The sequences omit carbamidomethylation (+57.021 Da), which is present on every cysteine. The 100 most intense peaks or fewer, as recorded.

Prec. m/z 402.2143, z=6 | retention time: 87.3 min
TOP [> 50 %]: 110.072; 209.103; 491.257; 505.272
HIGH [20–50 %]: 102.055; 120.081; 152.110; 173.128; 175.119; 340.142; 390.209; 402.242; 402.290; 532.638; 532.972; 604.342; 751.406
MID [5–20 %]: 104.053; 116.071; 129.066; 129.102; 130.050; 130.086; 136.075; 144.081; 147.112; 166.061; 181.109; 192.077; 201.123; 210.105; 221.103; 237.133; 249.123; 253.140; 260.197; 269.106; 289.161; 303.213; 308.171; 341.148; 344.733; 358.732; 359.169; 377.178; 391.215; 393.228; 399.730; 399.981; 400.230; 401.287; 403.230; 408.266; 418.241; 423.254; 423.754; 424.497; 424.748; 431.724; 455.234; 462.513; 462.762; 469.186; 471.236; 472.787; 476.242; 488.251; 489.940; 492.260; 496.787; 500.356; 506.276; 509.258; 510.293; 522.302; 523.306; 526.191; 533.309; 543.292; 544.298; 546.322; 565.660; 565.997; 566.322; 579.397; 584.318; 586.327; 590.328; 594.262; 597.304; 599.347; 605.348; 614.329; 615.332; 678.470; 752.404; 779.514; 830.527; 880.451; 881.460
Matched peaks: 147.112 y1, 303.213 y2, 152.110 y2^2, 418.241 y3, 505.272 y4, 253.140 y4^2, 604.342 y5, 751.406 y6, 880.451 y7, 509.258 y8^2, 532.638 y13^3, 565.660 y14^3, 599.347 y15^3, 209.103 b2, 340.142 b3, 469.186 b4, 129.102 y1-H2O, 130.086 y1-NH3, 400.230 y3-H2O, 488.251 y4-NH3, 586.327 y5-H2O, 431.724 y7-H2O^2, 181.109 a2, 173.128 TV-CO internal, 201.123 TV internal, 269.106 HM internal, 102.055 imm. E, 104.053 imm. M, 110.072 imm. H, 120.081 imm. F, 210.105 b2 isotope, 341.148 b3 isotope, 506.276 y4 isotope, 532.972 y13^3 isotope, 533.309 y13^3 2nd isotope, 565.997 y14^3 isotope, 605.348 y5 isotope, 752.404 y6 isotope, 881.460 y7 isotope
Sequence: AHMEGSTVVRPLLHEFVSDRK 99%
Elemental formula: C105H170N32O31S | Mass error: -0.4 ppm | Protein: Sucrase-isomaltase, intestinal (Mgam, A0A571BF69) | Residues: 2495-2515 | Taxon: Mus musculus | Measured neutral mass: 2407.242 Da | Order not fixed by the main ion series: A1-H2, G5-S6, V9-L13
Another precursor seems to contribute: NPFLAAVTTNR (3+), giving 175.119 y1, 289.161 y2, 359.169 b3, 390.209 y3, 491.257 y4, 543.292 b5, 590.328 y5, 614.329 b6

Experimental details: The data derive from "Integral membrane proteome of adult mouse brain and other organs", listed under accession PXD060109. Sample from Mus musculus. Sample conditions: genotype: wild type; material: intestine; extract: integral membrane fraction (carbonate-extracted); time: adult. The digest was prepared with trypsin.